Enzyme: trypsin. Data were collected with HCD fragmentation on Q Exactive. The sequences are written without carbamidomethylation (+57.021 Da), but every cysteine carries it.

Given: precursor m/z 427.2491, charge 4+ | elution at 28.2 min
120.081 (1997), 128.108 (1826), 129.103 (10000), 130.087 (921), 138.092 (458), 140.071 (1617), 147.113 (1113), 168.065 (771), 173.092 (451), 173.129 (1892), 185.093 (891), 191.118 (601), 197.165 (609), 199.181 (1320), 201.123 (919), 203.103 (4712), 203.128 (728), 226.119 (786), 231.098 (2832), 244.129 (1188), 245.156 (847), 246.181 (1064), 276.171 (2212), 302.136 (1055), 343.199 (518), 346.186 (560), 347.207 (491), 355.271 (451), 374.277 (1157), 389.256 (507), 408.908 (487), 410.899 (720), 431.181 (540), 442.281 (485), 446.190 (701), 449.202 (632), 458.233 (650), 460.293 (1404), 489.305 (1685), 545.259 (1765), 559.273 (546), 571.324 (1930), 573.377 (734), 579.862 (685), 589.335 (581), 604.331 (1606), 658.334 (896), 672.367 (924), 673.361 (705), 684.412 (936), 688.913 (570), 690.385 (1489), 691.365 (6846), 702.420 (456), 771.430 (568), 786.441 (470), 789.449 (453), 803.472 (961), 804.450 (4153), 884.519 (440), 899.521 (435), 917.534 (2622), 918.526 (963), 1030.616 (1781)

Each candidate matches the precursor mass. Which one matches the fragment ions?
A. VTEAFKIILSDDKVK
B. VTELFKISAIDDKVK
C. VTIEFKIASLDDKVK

A fits best. Matched b and y ions by option: 15 for A, 9 for B and 8 for C.

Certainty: almost certain, 99%
Annotation: 120.081 is F immonium; 129.103 is y1-H2O; 130.087 is y1-NH3; 147.113 is y1; 173.129 is a2; 201.123 is b2; 203.103 is int. TE-CO; 231.098 is int. TE; 244.129 is int. DK; 245.156 is y4 2+; 246.181 is y2; 276.171 is int. FK; 302.136 is int. TEA; 343.199 is int. DKV; 346.186 is y6 2+; 347.207 is int. AFK; 355.271 is int. KII; 374.277 is y3; 389.256 is int. FKI; 431.181 is int. LSDD; 446.190 is int. SDDK; 449.202 is int. TEAF; 460.293 is int. AFKI; 489.305 is y4; 579.862 is y10 2+; 604.331 is y5; 688.913 is y12 2+; 691.365 is y6; 786.441 is y7-H2O; 789.449 is b7; 804.450 is y7; 884.519 is b8-H2O; 899.521 is y8-H2O; 917.534 is y8; 1030.616 is y9